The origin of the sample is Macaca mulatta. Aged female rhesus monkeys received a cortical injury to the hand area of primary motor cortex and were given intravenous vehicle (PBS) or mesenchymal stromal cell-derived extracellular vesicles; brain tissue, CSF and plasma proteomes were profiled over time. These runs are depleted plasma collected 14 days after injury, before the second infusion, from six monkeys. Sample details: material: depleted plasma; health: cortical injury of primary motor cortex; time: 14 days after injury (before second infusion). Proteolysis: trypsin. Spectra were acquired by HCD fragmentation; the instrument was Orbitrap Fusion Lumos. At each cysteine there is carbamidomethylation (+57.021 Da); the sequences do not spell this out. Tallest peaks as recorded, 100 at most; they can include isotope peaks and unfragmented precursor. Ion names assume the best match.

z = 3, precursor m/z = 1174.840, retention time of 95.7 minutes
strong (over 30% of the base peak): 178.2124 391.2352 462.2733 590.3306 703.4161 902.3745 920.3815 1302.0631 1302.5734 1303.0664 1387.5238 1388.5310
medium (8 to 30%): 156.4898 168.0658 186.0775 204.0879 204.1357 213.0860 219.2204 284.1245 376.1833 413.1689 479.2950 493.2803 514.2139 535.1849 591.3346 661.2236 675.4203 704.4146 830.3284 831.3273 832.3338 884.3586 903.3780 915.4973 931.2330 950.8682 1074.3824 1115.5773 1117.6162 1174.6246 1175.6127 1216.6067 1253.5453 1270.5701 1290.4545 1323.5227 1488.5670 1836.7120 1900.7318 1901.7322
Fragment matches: 590.3306 (internal PPPVAQ); 1387.5238 (y(12)); 1302.5734 (y(24)^2 13C); 391.2352 (internal PPPV); 1302.0631 (y(24)^2); 920.3815 (b(10)); 1388.5310 (y(12) 13C); 1303.0664 (y(24)^2 13C2); 902.3745 (b(10)-H2O); 462.2733 (internal PPPVA); 1488.5670 (y(13)); 1323.5227 (y(12)-CH4SO); 1901.7322 (y(17) 13C); 204.1357 (y(2)); 1900.7318 (y(17)); 831.3273 (b(9)-H2O); 376.1833 (y(4)); 413.1689 (internal PDAE); 493.2803 (internal PPVAQ); 514.2139 (internal PDAET); 591.3346 (internal PPPVAQ 13C); 950.8682 (y(17)^2); 535.1849 (b(5)); 661.2236 (b(7)-H2O); 284.1245 (internal PDA); 830.3284 (y(7)); 832.3338 (b(9)-H2O 13C); 1253.5453 (y(23)^2); 1290.4545 (y(11)); 903.3780 (b(10)-H2O 13C); 1074.3824 (y(9))
Ranked matches:
* CSGTEGSVAAPPPVAQLPDAETPSEEDCM(+15.99)FGN(+0.98)GK (0.90)
PTMs: oxidation on M29 and deamidation on N32
Molecular formula: C145H224N38O58S3
Monoisotopic mass: 3521.4909 Da
Intensity explained: 63%
Bonds covered: 11 of 33
Protein: Plasminogen (PLG, P12545)
Residues: 454-487
Organism: Macaca mulatta
Residues the ladder does not order: C1-E5, G6-A10, P12-L17, P18-E21, S24-E25, E26-D27, C28-F30, G31-N32, G33-K34